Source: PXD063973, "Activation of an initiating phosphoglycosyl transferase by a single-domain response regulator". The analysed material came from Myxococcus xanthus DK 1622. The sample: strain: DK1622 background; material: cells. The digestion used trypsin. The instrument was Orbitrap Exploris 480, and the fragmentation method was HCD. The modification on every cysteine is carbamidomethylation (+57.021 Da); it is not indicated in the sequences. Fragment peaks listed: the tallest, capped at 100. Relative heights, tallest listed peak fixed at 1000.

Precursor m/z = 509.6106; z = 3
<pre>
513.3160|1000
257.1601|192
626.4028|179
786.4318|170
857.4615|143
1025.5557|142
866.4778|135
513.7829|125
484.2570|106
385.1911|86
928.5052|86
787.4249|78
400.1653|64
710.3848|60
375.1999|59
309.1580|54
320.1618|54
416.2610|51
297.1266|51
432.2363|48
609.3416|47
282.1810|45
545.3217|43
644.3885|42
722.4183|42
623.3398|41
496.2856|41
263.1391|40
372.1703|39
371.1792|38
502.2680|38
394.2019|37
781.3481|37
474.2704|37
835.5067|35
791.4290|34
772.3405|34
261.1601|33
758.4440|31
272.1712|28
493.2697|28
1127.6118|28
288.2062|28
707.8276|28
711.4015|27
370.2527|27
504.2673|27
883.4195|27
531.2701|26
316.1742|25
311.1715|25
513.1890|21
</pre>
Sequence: AMLSVPAACLPQIR, probability 99%
PTMs: only the fixed ones; Chemical formula: C66H115N19O18S2; Calculated mass: 1525.8109 Da; Mass error: -0.6 ppm; Matched intensity: 60%; Neutral mass: 1525.810 Da; Residues the ladder does not order: A1-L3, S4-V5, I13-R14
Peak assignments:
y4: 513.3160
y4²⁺: 257.1601
y5: 626.4028
y6: 786.4318
y7: 857.4615
y9: 1025.5557
b5-H2O: 484.2570
b4-H2O: 385.1911
y8: 928.5052
internal PAAC: 400.1653
y3: 416.2610
y4-NH3: 496.2856
b5: 502.2680
y2: 288.2062
b9-H2O: 883.4195
b3: 316.1742